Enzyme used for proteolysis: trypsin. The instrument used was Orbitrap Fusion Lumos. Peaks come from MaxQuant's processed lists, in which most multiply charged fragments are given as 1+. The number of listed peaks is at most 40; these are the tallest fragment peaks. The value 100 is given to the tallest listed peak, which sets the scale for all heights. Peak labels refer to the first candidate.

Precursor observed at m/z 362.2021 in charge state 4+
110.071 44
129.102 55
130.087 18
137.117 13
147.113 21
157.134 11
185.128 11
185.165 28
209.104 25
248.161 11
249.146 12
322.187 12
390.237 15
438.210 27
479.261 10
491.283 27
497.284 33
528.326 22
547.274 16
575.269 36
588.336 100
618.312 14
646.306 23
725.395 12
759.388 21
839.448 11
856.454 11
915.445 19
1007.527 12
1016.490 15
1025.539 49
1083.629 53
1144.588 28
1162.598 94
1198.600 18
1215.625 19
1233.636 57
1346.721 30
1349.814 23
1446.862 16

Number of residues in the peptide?
Residues: 14.

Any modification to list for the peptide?
None.

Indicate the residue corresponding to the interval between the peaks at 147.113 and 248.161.
Taking the difference yields 101.048, in agreement with threonine (T), residue mass 101.048.

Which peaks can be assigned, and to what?
147.113 y1 +K, 248.161 y2 +T, 390.237 y4 +AA, 491.283 y5 +T, 588.336 y6 +P, 725.395 y7 +H, 1025.539 y10 +GKD, 1162.598 y11 +H, 1233.636 y12 +A, 1346.721 y13 +I, 129.102 y1-H2O, 130.087 y1-NH3, 1007.527 y10-H2O, 1144.588 y11-H2O, 1215.625 y12-H2O, 185.165 a2, 157.134 internal-IA-CO, 185.128 internal-IA, 209.104 internal-AH, 322.187 internal-IAH, 438.210 internal-HGKD, 110.071 H immonium

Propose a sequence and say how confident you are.
VIAHGKDHPTAATK (99%)

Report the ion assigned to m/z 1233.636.
The peak at m/z 1233.636 is assigned to y12, which represents the last 12 residues (AHGKDHPTAATK), charge 1+.

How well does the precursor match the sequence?
We calculate m/z 362.2019, so the error is +0.4 ppm.

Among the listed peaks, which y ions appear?
y1, y2, y4, y5, y6, y7, y10, y11, y12 and y13.